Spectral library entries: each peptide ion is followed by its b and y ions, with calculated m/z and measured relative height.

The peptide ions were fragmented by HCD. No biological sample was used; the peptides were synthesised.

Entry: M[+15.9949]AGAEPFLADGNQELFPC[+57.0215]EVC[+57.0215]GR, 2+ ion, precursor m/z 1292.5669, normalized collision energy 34
175.12	10	y1
1019.45	100	b10
1680.71	55	y14

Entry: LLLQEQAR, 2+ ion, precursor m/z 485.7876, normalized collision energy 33
175.12	100	y1
227.18	74	b2
246.16	6	y2
316.16	8	y5 2+
374.21	12	y3
503.26	41	y4
631.32	70	y5
744.40	100	y6
857.48	16	y7

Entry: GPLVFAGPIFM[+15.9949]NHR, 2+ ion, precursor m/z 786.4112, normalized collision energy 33
155.08	84	b2
175.12	96	y1
268.17	93	b3
930.46	38	y7
987.48	73	y8
1058.52	68	y9
1146.60	22	b11
1205.59	100	y10

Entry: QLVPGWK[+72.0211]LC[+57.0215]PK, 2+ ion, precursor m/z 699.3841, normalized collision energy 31
147.11	36	y1
242.15	100	b2
244.17	29	y2
341.22	64	b3
404.20	4	y3
480.75	4	y7 2+
495.29	1	b5
529.28	1	y8 2+
577.80	1	b9 2+
717.40	2	y5
881.49	2	b7
960.50	11	y7
1154.60	1	b9
1251.66	1	b10

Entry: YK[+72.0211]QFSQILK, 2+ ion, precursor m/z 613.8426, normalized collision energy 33
147.11	69	y1
260.20	52	y2
364.19	70	b2
373.28	17	y3
492.25	16	b3
501.34	11	y4
532.31	16	y8 2+
588.37	34	y5
735.44	79	y6
863.50	100	y7
1063.61	20	y8

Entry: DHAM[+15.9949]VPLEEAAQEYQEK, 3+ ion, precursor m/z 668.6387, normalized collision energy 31
147.11	91	y1
253.09	9	b2
276.16	23	y2
324.13	9	b3
334.15	50	b6 2+
390.69	2	b7 2+
412.69	5	y6 2+
455.21	49	b8 2+
471.17	31	b4
483.73	5	y8 2+
519.73	16	b9 2+
567.28	20	y4
570.23	100	b5
667.29	7	b6
696.32	32	y5
717.84	3	y12 2+
719.32	1	b13 2+
780.37	41	b7
824.38	25	y6
895.42	71	y7
909.41	25	b8
966.45	36	y8
1038.46	34	b9
1095.50	5	y9
1109.49	3	b10
1224.54	9	y10
1308.59	2	b12

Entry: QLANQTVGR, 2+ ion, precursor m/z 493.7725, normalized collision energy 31
175.12	31	y1
232.14	36	y2
242.15	23	b2
280.66	2	y5 2+
313.19	9	b3
331.21	16	y3
337.68	3	y6 2+
373.20	8	y7 2+
427.23	8	b4
432.26	32	y4
555.29	2	b5
560.32	25	y5
674.36	43	y6
745.40	100	y7
858.48	12	y8

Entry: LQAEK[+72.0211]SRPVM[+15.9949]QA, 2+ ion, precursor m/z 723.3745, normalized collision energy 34
218.11	8	y2
242.15	82	b2
313.19	21	b3
365.15	21	y3
561.27	13	y5
717.37	13	y6
804.40	36	y7
885.48	24	b7
1004.52	25	y8
1081.60	12	b9
1133.56	26	y9
1204.60	100	y10
1228.64	8	b10

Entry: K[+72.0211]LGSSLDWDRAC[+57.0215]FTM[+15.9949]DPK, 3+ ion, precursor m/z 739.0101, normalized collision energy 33
147.11	100	y1
180.10	1	y3 2+
244.17	3	y2
314.21	58	b2
359.19	23	y3
371.23	4	b3
458.26	3	b4
480.25	6	b8 2+
506.23	6	y4
545.29	17	b5
607.28	6	y5
773.40	9	b7
804.88	15	b13 2+
928.92	8	b15 2+
959.48	2	b8